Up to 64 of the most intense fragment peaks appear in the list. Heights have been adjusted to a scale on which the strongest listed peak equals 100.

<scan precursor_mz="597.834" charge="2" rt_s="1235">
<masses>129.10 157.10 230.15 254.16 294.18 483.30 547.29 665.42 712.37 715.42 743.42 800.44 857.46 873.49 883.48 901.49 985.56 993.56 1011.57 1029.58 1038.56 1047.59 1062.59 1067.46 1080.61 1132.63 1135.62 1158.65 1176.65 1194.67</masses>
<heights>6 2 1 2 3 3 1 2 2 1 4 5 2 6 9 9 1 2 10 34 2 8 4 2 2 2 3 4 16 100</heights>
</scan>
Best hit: RPTKPYGTKF - near certain
Chemical formula: C56H87N15O14; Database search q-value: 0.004; Precursor neutral mass: 1193.653 Da; Order taken from the database: T3-K4, P5-Y6
Ion assignments: {"y2+": 294.18, "y6+": 712.37, "y9+": 1038.56, "b2+": 254.16, "b4+": 483.30, "b6+": 743.42, "b7+": 800.44, "b8+": 901.49, "b9+": 1029.58, "b8-H2O+": 883.48, "b9-H2O+": 1011.57, "a6+": 715.42, "a8+": 873.49, "prec+": 1194.67, "int(PYGTK)": 547.29}

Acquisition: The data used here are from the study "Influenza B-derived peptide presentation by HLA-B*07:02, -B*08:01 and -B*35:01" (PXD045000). The sample derives from Homo sapiens. The sample: strain: C1R.B*07:02; material: B-lymphoblastoid cells; genotype: transfected with HLA-B*07:02; treatment: uninfected; extract: HLA class I peptides immunopurified with W6/32 antibody; fraction: pool 1. Sample preparation did not include digestion with a protease. Spectrometer: Q Exactive.